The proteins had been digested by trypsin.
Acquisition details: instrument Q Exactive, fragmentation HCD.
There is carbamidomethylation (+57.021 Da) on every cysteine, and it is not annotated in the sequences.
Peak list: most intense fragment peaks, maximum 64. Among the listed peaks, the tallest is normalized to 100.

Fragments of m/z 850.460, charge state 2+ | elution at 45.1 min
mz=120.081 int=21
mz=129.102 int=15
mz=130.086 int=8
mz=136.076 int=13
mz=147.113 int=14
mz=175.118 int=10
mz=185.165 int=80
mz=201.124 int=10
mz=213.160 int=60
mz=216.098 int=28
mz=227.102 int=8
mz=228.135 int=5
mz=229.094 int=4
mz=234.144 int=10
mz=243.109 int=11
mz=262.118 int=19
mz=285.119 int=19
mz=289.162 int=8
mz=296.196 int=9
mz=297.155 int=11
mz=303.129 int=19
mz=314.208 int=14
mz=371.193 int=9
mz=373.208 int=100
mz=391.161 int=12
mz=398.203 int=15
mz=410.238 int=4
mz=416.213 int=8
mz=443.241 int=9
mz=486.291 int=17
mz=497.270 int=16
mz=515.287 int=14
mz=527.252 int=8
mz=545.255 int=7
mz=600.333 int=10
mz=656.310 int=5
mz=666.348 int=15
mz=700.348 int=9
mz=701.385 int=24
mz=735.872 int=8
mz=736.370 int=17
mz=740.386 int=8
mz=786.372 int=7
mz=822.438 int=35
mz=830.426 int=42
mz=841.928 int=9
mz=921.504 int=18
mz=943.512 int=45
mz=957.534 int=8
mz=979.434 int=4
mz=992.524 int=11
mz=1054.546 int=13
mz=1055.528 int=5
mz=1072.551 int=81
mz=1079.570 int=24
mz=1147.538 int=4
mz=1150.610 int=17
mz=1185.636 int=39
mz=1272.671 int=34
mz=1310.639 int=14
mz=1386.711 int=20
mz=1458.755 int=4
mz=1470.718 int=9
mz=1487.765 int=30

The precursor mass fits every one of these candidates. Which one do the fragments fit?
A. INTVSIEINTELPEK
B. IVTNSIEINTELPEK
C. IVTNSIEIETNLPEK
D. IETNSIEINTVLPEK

Answer: C
b and y ions matched to peaks: 10 for A, 13 for B, 15 for C and 4 for D.

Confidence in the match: 0.99
Matched peaks:
147.113: y_1
373.208: y_3
486.291: y_4
600.333: y_5
701.385: y_6
830.426: y_7
943.512: y_8
1072.551: y_9
1185.636: y_10
1272.671: y_11
1386.711: y_12
1487.765: y_13
213.160: b_2
314.208: b_3
515.287: b_5
129.102: y_1-H2O
130.086: y_1-NH3
1054.546: y_9-H2O
1055.528: y_9-NH3
1470.718: y_13-NH3
735.872: y_13-NH3^2
296.196: b_3-H2O
410.238: b_4-H2O
497.270: b_5-H2O
740.386: b_7-NH3
185.165: a_2
201.124: internal-VT
216.098: internal-TN
227.102: internal-PE
228.135: internal-NL
285.119: internal-TNS-H2O
303.129: internal-TNS
416.213: internal-TNSI